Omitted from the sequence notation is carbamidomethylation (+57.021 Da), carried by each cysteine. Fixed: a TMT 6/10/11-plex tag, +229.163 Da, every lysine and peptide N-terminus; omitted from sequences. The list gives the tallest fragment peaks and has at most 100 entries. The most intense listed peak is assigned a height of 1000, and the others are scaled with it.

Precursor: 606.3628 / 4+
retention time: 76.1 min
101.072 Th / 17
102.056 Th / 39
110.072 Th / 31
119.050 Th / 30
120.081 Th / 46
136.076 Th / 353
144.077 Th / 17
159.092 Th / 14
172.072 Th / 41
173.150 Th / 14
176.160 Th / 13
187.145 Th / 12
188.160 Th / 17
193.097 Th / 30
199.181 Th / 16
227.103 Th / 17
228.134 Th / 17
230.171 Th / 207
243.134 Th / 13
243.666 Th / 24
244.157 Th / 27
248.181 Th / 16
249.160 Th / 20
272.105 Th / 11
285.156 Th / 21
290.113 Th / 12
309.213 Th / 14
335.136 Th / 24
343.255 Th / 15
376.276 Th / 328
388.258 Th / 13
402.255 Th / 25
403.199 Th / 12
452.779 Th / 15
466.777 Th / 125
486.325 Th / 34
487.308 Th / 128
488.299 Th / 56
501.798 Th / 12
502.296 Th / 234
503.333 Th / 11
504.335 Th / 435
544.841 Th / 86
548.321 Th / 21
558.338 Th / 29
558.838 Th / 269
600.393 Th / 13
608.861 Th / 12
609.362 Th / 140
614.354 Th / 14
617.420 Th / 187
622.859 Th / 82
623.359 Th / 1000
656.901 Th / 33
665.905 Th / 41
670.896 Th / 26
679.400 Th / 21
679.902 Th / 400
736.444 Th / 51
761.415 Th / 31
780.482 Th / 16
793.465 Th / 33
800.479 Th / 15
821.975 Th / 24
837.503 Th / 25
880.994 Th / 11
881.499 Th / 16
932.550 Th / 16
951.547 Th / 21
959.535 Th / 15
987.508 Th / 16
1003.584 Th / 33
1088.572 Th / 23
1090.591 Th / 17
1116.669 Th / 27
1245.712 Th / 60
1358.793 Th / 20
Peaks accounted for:
m/z 376.276: y1
m/z 504.335: y2
m/z 617.420: y3
m/z 309.213: y3++
m/z 780.482: y4
m/z 837.503: y5
m/z 951.547: y6
m/z 402.255: b3++
m/z 932.550: b4
m/z 466.777: b4++
m/z 1003.584: b5
m/z 502.296: b5++
m/z 1116.669: b6
m/z 558.838: b6++
m/z 1245.712: b7
m/z 623.359: b7++
m/z 1358.793: b8
m/z 679.902: b8++
m/z 736.444: b9++
m/z 793.465: b10++
m/z 821.975: b11++
m/z 486.325: y2-H2O
m/z 487.308: y2-NH3
m/z 244.157: y2-NH3++
m/z 600.393: y3-NH3
m/z 614.354: b7-H2O++
m/z 670.896: b8-H2O++
m/z 144.077: int(NG-CO)
m/z 172.072: int(NG)
m/z 228.134: int(IN)
m/z 243.134: int(LE)
m/z 285.156: int(ING)
m/z 335.136: int(NGY)
m/z 101.072: Q immonium
m/z 102.056: E immonium
m/z 136.076: Y immonium
m/z 230.171: tag ion
Ranked matches: {"SKEEALELINGYIQK": "99%"}
Formula: C101[13C]12H187N22[15N]3O32
Theoretical neutral mass: 2421.4088 Da
Error: +5.5 ppm
Bond coverage: 12 of 14
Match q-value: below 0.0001
Protein match: Peptidyl-prolyl cis-trans isomerase NIMA-interacting 1 (Pin1, Q9QUR7)
Residues: 83-97
Species: Mus musculus
Precursor neutral mass: 2421.422 Da

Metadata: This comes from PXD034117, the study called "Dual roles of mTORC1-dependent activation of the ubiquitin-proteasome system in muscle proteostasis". Source species: Mus musculus. Conditions of this sample: material: skeletal muscle. The proteins were cleaved with trypsin. For these measurements the instrument was Q Exactive HF.